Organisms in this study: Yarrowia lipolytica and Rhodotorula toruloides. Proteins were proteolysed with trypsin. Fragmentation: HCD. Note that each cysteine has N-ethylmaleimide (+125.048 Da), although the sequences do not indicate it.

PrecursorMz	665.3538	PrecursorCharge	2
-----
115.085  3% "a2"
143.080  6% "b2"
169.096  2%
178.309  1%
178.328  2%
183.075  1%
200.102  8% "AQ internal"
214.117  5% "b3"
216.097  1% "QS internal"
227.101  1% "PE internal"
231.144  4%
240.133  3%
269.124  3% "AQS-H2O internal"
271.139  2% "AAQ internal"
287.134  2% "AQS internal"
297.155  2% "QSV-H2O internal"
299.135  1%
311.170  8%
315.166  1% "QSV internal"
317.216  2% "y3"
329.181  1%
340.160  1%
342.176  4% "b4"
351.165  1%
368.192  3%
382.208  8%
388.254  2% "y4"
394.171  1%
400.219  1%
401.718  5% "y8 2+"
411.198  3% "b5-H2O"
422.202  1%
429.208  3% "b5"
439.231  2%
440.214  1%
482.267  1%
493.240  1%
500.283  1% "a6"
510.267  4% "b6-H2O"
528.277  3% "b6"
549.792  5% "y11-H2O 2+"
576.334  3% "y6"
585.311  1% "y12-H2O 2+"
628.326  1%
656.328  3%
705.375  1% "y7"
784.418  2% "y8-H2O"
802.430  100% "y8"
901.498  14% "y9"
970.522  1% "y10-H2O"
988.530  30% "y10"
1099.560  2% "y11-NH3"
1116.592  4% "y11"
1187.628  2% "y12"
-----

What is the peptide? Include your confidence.
1. AAAQSVPESTAGLK [secure, 99%]

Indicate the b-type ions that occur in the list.
b2, b3, b4, b5 and b6.